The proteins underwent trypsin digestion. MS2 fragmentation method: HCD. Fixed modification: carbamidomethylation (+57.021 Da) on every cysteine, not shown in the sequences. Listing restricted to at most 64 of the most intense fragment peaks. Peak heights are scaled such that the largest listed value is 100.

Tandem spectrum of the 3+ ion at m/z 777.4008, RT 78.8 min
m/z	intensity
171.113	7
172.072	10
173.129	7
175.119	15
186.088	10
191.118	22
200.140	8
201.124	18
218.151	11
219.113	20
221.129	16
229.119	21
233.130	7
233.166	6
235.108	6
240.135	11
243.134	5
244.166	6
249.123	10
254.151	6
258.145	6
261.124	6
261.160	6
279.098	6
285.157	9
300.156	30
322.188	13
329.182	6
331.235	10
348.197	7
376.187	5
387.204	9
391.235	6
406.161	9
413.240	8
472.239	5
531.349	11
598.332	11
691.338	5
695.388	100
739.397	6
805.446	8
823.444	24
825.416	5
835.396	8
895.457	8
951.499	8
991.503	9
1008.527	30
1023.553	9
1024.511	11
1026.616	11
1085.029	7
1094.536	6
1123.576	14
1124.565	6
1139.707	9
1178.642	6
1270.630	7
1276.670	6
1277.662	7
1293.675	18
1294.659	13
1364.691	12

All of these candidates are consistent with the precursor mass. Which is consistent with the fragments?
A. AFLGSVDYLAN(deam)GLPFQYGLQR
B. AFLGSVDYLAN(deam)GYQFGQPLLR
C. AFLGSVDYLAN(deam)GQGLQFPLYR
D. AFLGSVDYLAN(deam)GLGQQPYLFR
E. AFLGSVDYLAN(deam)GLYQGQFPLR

Option D. The matched b and y ions number 7 for A, 6 for B, 9 for C, 13 for D and 7 for E.

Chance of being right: 0.98
Ion assignments:
175.119 → y(1)
322.188 → y(2)
598.332 → y(4)
695.388 → y(5)
348.197 → y(5)++
823.444 → y(6)
951.499 → y(7)
1008.527 → y(8)
1178.642 → y(10)
1293.675 → y(11)
1364.691 → y(12)
739.397 → y(13)++
219.113 → b(2)
991.503 → y(8)-NH3
835.396 → b(8)-H2O
191.118 → a(2)
171.113 → int. LG
186.088 → int. GQ
233.130 → int. PY-CO
233.166 → int. FL-CO
240.135 → int. LGS-H2O
258.145 → int. LGS
261.124 → int. PY
261.160 → int. FL
279.098 → int. DY
300.156 → int. LAN(deam)